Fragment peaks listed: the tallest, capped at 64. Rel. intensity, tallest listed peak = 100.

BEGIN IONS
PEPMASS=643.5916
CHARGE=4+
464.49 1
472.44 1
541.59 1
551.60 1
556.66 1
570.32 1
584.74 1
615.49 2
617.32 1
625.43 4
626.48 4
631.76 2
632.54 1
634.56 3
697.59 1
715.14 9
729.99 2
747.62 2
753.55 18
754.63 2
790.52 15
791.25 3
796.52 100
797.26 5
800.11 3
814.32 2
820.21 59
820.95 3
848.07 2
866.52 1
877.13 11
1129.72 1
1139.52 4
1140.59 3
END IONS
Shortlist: unassigned
Neutral mass: 2570.337 Da

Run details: The sample analysed here came from Staphylococcus aureus subsp. aureus str. Newman. The enzyme used for digestion was trypsin. Expect fragment mass errors of up to 0.5 m/z.